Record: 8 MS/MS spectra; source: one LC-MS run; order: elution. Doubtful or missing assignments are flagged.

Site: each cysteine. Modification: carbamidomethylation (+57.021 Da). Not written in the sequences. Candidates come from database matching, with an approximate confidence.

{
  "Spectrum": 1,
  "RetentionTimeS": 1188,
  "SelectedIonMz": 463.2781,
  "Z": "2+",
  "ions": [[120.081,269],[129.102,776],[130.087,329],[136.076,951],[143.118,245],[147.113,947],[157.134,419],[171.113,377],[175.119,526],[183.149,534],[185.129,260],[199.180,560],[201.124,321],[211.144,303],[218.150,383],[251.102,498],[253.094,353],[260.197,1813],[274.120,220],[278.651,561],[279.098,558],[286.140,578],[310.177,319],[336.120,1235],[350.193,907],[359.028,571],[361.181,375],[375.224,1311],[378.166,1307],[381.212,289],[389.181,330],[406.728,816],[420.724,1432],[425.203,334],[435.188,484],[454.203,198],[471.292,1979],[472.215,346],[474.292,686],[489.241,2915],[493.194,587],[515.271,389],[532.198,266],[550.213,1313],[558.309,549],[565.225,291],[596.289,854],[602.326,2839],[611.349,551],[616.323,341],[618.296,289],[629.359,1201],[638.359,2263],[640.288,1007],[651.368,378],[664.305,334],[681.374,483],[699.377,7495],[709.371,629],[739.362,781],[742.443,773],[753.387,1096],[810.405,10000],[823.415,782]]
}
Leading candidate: LLPLQADR - very strong, 98%
Modified residues: none
Theoretical neutral mass: 924.5393 Da
Explained intensity: 26%
Bonds covered: 5 of 7
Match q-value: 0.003
Peak labels: y1 = 175.119, y3 = 361.181, y4 = 489.241, y5 = 602.326, y6 = 699.377, y6^2 = 350.193, y4-NH3 = 472.215, y6-H2O = 681.374, a2 = 199.180

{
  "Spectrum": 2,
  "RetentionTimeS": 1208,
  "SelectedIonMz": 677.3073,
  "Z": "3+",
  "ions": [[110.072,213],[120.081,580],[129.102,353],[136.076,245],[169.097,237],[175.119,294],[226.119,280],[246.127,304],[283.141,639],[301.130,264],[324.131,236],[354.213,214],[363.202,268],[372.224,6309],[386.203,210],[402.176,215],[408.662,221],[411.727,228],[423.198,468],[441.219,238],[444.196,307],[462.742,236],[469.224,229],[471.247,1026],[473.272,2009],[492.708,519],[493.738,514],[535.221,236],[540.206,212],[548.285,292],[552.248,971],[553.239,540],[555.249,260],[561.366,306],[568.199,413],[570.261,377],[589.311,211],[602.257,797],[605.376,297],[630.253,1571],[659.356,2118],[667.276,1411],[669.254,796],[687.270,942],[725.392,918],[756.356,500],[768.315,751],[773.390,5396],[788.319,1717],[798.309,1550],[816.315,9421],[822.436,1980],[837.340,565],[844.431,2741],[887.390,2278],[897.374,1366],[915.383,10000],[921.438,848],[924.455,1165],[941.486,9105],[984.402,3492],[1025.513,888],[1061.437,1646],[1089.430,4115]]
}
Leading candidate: no peptide assigned

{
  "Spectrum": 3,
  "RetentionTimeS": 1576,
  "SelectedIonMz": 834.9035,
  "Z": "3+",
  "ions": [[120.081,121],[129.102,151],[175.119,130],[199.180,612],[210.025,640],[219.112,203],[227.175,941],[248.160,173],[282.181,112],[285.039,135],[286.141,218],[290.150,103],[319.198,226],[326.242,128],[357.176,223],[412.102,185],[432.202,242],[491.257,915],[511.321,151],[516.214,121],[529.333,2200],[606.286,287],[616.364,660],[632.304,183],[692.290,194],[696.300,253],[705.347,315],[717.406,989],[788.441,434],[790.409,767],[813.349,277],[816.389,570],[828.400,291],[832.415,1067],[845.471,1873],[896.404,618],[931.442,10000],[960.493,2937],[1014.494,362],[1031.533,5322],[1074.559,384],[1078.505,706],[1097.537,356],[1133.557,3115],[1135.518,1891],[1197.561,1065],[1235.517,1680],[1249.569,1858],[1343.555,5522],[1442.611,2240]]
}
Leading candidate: unidentified
Seems to contain ions of: FAAENGFPEVDASTGR [z=2] - y1 = 175.119, b2 = 219.112, b3 = 290.150, y5 = 491.257, y6 = 606.286, y7 = 705.347, y9 = 931.442

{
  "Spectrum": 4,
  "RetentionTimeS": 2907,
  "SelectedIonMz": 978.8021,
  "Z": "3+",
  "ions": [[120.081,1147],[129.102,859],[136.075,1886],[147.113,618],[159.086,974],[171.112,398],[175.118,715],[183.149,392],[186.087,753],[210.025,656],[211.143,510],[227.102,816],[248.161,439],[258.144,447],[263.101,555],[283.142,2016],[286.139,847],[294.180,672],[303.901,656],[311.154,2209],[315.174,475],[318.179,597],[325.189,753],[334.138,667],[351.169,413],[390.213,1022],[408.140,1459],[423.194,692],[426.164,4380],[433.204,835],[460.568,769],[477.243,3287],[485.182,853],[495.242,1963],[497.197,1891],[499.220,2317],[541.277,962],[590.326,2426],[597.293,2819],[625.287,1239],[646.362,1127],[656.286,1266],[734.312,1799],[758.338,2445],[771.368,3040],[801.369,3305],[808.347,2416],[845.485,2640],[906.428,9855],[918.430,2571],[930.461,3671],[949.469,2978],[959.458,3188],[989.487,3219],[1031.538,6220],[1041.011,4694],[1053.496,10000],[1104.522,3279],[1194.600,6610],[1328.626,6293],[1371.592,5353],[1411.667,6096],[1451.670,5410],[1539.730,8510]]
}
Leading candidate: YFDAVSATPEWKETDYGEAAIISGWK - strong, 90%
Modified residues: none
Theoretical neutral mass: 2933.3760 Da
Explained intensity: 33%
Bonds covered: 10 of 25
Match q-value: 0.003
Peak labels: y1 = 147.113, y3 = 390.213, y4 = 477.243, y5 = 590.326, y8 = 845.485, y10 = 1031.538, y11 = 1194.600, y14 = 1539.730, b3 = 426.164, b4 = 497.197, y1-H2O = 129.102, a2 = 283.142, int AVS = 258.144, int DAV = 286.139, int FDA = 334.138, int FDAV = 433.204, int PEWK = 541.277, int PEWKET = 771.368, imm(F) = 120.081, imm(Y) = 136.075

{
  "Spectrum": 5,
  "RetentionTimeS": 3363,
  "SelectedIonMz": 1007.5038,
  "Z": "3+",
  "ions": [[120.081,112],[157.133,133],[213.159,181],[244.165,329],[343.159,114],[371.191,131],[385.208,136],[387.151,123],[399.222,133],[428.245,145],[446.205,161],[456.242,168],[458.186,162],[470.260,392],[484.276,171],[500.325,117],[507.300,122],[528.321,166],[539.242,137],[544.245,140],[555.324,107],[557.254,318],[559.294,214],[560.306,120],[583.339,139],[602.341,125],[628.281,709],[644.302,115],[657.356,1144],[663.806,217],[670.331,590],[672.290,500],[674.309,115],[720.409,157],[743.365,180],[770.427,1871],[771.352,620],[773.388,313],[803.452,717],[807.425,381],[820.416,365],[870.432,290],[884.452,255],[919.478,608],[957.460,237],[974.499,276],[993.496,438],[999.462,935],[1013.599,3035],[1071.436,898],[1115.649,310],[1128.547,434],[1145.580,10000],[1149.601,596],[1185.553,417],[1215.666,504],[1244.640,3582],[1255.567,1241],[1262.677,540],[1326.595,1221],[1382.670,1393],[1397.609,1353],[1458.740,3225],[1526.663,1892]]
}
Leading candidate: unknown

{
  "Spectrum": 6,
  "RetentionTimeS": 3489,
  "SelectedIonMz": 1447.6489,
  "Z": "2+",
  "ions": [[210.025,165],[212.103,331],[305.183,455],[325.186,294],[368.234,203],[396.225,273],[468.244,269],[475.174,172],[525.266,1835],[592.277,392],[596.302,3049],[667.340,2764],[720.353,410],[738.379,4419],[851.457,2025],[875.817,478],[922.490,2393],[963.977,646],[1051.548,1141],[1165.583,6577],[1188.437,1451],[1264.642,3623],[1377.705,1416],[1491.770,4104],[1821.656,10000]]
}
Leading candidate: no confident match

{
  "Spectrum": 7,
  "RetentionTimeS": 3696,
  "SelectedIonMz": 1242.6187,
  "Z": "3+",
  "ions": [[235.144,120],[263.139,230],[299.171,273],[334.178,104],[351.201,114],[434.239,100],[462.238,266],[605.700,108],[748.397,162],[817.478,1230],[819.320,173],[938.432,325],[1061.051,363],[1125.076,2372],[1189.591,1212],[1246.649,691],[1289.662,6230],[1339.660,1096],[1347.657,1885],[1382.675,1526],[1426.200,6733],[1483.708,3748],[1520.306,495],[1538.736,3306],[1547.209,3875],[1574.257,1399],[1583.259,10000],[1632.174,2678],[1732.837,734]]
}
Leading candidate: none found

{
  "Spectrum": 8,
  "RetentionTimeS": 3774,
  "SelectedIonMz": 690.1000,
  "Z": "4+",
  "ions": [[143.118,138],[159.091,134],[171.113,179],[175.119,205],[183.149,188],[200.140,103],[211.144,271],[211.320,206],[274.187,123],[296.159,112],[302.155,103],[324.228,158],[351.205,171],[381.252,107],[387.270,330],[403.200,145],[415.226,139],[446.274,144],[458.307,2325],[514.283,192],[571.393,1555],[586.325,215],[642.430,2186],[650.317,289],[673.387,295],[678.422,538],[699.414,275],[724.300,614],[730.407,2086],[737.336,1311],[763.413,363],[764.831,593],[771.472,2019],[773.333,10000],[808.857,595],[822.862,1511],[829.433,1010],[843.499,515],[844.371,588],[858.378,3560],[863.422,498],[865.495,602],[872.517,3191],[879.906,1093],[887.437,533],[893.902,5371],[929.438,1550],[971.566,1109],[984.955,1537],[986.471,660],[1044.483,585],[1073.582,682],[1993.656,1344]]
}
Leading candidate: no reliable match

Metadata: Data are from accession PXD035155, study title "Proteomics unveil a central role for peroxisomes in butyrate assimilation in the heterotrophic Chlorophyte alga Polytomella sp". Sample: Polytomella sp. SAG 198.80. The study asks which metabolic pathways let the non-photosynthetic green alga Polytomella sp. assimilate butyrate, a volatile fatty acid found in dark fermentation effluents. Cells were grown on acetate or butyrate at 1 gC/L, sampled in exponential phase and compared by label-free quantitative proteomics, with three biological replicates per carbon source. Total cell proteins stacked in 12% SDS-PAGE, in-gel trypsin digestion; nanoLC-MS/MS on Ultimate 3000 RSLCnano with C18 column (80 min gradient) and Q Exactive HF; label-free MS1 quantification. Sample details: strain: SAG 198.80; material: cells; medium: HBP medium with butyrate (1 gC/L); time: exponential growth phase. For digestion, trypsin was used. Measured on Q Exactive HF.